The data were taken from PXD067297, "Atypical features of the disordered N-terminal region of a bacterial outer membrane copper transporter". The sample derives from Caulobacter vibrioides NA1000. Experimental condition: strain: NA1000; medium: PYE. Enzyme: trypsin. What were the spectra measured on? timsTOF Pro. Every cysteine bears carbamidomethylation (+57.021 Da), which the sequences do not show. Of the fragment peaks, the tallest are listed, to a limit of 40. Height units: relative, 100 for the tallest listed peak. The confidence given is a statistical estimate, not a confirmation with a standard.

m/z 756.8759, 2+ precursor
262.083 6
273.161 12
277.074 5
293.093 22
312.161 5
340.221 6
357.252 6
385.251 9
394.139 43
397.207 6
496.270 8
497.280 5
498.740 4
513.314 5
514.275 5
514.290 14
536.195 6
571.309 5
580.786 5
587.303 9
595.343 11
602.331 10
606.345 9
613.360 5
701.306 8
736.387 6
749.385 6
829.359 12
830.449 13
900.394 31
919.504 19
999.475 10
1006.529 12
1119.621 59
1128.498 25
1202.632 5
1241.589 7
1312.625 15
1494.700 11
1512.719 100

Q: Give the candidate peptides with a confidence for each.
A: TVALEVAQHGITCN
Estimated confidence: 0.99

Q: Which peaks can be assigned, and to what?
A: 293.093: y(2) | 357.252: a(4) | 385.251: b(4) | 394.139: y(3) | 496.270: b(5)-H2O | 514.290: b(5) | 595.343: b(6)-H2O | 602.331: b(12)-NH3 2+ | 613.360: b(6) | 701.306: y(6) | 829.359: y(7) | 900.394: y(8) | 999.475: y(9) | 1006.529: b(10) | 1119.621: b(11) | 1128.498: y(10) | 1202.632: b(12)-H2O | 1241.589: y(11) | 1312.625: y(12)

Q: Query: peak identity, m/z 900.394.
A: m/z 900.394: y(8), the last 8 residues (AQHGITCN), charge 1+.

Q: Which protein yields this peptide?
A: D-xylose 1-dehydrogenase (CCNA_03495, A0A0H3CDF4), residues 173 to 186.

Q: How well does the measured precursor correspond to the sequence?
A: We calculate m/z 756.8774, so the error is -2.0 ppm.